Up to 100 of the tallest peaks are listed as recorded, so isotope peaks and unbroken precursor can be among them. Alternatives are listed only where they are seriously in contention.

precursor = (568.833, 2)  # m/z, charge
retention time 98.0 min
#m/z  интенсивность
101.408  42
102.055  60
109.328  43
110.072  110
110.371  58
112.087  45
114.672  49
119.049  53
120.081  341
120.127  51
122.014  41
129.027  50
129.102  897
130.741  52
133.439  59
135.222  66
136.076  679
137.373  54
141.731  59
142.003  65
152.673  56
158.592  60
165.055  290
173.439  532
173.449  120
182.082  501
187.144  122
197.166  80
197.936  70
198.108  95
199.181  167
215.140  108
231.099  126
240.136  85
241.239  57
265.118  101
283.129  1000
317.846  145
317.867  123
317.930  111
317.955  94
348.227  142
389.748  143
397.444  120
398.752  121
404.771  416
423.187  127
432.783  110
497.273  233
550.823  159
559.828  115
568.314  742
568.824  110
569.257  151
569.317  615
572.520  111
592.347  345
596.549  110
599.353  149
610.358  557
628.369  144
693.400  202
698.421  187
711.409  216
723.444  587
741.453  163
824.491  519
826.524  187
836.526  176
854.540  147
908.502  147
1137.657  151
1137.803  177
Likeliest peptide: TIQTIALITY
Estimated probability: 95%
Modified residues: none | Molecular formula: C53H89N11O16 | Explained intensity: 30% | Backbone bonds with an ion: 5 of 9
Marked peaks:
283.129 → y2
136.076 → Imm-Y
723.444 → b7-H2O
610.358 → b6-H2O
182.082 → y1
836.526 → b8-H2O
741.453 → b7
854.540 → b8
628.369 → b6
187.144 → a2
559.828 → precursor-H2O(2+)
215.140 → b2
265.118 → y2-H2O

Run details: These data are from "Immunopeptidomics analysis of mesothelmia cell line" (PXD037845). The sample derives from Homo sapiens. Proteolytic digestion was not part of the sample preparation. The spectra were recorded on Orbitrap Fusion.